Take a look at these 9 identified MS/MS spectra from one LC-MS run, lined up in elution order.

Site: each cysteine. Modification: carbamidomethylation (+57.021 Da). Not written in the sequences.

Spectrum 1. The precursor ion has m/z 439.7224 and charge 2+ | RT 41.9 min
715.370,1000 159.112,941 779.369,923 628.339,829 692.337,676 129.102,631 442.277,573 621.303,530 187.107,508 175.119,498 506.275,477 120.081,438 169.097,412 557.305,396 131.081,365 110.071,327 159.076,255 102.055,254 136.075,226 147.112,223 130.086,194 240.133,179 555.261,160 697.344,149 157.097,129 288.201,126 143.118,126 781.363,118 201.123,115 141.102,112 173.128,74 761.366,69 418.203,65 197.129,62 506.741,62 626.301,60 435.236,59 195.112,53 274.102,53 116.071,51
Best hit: VSADAM[Oxidation]LR
Estimated probability: 0.99
Ion assignments:
y7-CH4SO: 715.370
a2: 159.112
y7: 779.369
y6-CH4SO: 628.339
y6: 692.337
y4-CH4SO: 442.277
y5: 621.303
b2: 187.107
y1: 175.119
y4: 506.275
b2-H2O: 169.097
y5-CH4SO: 557.305
int(SA-CO): 131.081
int(SA): 159.076
b3-H2O: 240.133
y2: 288.201
y7-H2O: 761.366
y3: 435.236
int(SAD): 274.102

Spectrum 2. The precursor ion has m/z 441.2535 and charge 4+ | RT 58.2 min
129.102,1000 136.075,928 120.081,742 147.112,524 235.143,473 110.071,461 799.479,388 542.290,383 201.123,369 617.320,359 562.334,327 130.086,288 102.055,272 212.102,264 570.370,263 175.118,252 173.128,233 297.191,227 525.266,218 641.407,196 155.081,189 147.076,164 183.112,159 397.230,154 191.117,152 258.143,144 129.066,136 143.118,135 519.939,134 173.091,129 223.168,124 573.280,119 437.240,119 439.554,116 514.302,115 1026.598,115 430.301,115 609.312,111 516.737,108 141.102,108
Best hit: KVEQGPPGGIGTAAVRPK
Estimated probability: 0.90
Ion assignments:
y1-H2O: 129.102
y1: 147.112
y8: 799.479
b5: 542.290
y12 2+: 562.334
y1-NH3: 130.086
immonium E: 102.055
int(PGG): 212.102
y5: 570.370
b5-NH3: 525.266
y6: 641.407
y11: 1026.598

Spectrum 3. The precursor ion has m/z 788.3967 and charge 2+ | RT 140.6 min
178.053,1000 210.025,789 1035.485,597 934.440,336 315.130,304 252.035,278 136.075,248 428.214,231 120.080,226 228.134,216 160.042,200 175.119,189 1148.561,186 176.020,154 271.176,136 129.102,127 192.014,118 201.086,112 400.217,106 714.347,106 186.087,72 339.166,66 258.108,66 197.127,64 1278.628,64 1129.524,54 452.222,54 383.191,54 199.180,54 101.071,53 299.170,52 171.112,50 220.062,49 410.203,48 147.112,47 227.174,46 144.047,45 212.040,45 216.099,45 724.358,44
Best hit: IGGAEITGYYVNYR
Estimated probability: 0.90
Ion assignments:
y8: 1035.485
y7: 934.440
int(GGAE): 315.130
immonium Y: 136.075
b5: 428.214
b3: 228.134
y1: 175.119
y9: 1148.561
a4: 271.176
a5: 400.217
y5: 714.347
int(GGA): 186.087
int(GAE): 258.108
y3: 452.222
b4: 299.170
b2: 171.112
b5-H2O: 410.203

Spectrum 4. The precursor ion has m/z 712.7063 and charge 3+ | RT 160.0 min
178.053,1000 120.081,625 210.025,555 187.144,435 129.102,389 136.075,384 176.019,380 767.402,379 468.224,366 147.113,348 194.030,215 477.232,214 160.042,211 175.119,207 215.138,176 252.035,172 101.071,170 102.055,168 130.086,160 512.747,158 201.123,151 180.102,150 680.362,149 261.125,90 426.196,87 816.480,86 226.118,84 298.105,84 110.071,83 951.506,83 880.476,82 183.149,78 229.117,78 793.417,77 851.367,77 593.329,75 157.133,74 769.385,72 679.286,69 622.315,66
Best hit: TLPQEATIETTAISSSM[Oxidation]VIK
Estimated probability: 0.90
Ion assignments:
a2: 187.144
y1-H2O: 129.102
y1: 147.113
b2: 215.138
immonium Q: 101.071
immonium E: 102.055
y1-NH3: 130.086
y6: 680.362
int(PQEA): 426.196
y8-CH4SO: 816.480
y9: 951.506
y8: 880.476
y5: 593.329
b6-H2O: 622.315

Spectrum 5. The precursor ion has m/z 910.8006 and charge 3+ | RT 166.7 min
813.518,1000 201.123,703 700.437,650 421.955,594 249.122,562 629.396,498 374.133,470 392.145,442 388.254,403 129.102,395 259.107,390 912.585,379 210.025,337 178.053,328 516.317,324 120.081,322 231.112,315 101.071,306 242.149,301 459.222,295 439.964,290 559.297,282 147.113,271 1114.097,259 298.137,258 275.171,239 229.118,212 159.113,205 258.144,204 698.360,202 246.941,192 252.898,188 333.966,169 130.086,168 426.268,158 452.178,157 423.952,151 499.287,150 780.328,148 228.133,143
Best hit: EFDINQQNSKIEDEQVLALQLQK
Estimated probability: 0.90
Ion assignments:
y7: 813.518
int(DI-CO): 201.123
y6: 700.437
a2: 249.122
y5: 629.396
b3-H2O: 374.133
b3: 392.145
y3: 388.254
y1-H2O: 129.102
b2-H2O: 259.107
y8: 912.585
y4: 516.317
immonium F: 120.081
immonium Q: 101.071
int(LQ): 242.149
y1: 147.113
y2: 275.171
int(DI): 229.118
y2-NH3: 258.144
y1-NH3: 130.086
int(LALQ): 426.268
y4-NH3: 499.287
int(IN): 228.133

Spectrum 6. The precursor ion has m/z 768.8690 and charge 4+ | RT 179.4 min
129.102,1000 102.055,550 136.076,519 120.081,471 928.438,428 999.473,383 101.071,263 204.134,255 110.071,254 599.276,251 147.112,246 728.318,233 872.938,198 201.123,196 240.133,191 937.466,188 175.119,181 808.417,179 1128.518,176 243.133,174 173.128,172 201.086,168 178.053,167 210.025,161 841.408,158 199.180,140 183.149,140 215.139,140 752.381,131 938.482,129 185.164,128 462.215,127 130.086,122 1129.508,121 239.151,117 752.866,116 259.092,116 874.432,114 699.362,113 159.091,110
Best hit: KQLEAEKM[Oxidation]ELQSALEEAEASLEHEEGK
Estimated probability: 0.99
Ion assignments:
y1-H2O: 129.102
immonium E: 102.055
b2-H2O 2+: 120.081
y8: 928.438
y9: 999.473
immonium Q: 101.071
y2: 204.134
immonium H: 110.071
y5: 599.276
y1: 147.112
y6: 728.318
b15 2+: 872.938
int(SL): 201.123
b2-NH3: 240.133
b16 2+: 937.466
b14 2+: 808.417
y10: 1128.518
int(LE): 243.133
int(SL-CO): 173.128
int(EA): 201.086
y7: 841.408
int(LE-CO): 215.139
y4: 462.215
y1-NH3: 130.086
b2-H2O: 239.151
precursor-CH4SO 4+: 752.866
int(EE): 259.092
b6: 699.362

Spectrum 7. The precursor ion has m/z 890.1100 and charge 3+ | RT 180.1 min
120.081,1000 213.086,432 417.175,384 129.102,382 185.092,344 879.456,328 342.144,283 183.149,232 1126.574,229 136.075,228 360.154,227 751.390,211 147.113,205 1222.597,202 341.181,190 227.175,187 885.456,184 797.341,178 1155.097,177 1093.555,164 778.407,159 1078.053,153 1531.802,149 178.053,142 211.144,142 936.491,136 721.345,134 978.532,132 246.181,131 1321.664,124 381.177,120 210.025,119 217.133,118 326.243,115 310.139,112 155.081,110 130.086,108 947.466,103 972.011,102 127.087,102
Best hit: DPFGPPDAPDKPIVEDVTSNSMLVK
Estimated probability: 0.99
Ion assignments:
immonium F: 120.081
b2: 213.086
b4: 417.175
y1-H2O: 129.102
a2: 185.092
y8: 879.456
b3-H2O: 342.144
int(PI-CO): 183.149
y21 2+: 1126.574
b3: 360.154
y1: 147.113
y11: 1222.597
int(PDK): 341.181
b8: 797.341
y22 2+: 1155.097
y10: 1093.555
y7: 778.407
y20 2+: 1078.053
y14: 1531.802
int(PI): 211.144
y17 2+: 936.491
y9: 978.532
y2: 246.181
y12: 1321.664
int(PPDA): 381.177
int(PPD): 310.139
int(GP): 155.081
y1-NH3: 130.086
y18 2+: 972.011
int(GP-CO): 127.087

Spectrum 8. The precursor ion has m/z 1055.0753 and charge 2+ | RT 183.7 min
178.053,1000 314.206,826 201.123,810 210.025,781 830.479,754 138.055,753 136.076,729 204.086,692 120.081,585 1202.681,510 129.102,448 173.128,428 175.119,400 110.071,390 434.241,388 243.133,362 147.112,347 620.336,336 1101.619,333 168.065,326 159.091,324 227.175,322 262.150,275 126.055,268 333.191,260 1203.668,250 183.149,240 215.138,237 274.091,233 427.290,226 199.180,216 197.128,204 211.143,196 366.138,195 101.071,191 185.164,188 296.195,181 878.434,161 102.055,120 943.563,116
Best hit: SIILESTYTGTLPISVTWK
Estimated probability: 0.99
Ion assignments:
b3: 314.206
b2: 201.123
y7: 830.479
immonium Y: 136.076
y11: 1202.681
y1-H2O: 129.102
a2: 173.128
y3: 434.241
int(LE): 243.133
y1: 147.112
y5: 620.336
y10: 1101.619
immonium W: 159.091
int(II): 227.175
y2: 333.191
int(LP-CO): 183.149
int(TL): 215.138
b4: 427.290
int(II-CO): 199.180
int(TL-H2O): 197.128
int(LP): 211.143
b3-H2O: 296.195
immonium E: 102.055
y8: 943.563

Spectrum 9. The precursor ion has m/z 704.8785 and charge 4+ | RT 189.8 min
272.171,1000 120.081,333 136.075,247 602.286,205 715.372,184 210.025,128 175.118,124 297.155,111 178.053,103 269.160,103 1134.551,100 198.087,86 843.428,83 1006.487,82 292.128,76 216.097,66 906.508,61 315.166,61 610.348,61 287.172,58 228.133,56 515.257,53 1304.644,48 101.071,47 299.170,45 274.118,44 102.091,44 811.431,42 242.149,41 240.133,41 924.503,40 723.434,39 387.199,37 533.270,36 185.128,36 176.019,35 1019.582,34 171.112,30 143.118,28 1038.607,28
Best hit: AGSVPSLAAGLLFGSLAGLGAYQLSQDPR
Estimated probability: 0.99
Ion assignments:
y2: 272.171
immonium F: 120.081
immonium Y: 136.075
y5: 602.286
y6: 715.372
y1: 175.118
b4-H2O: 297.155
y10: 1134.551
b3-H2O: 198.087
y7: 843.428
y8: 1006.487
int(YQ): 292.128
b3: 216.097
b11-H2O: 906.508
b4: 315.166
a4: 287.172
int(GLG): 228.133
y4: 515.257
y12: 1304.644
a2: 101.071
int(AGLG): 299.170
b10: 811.431
int(QL): 242.149
b11: 924.503
y3: 387.199
int(LA): 185.128
b12-H2O: 1019.582
int(GL): 171.112
int(GL-CO): 143.118

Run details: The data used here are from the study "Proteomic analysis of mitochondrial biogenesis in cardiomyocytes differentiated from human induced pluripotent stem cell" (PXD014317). Species listed for the study: Homo sapiens and Mus musculus. Recorded for this sample: material: iPSC-derived cardiomyocytes; time: day 105 of differentiation; extract: mitochondria-enriched protein extract. Proteolysis: trypsin. Data acquired on Q Exactive.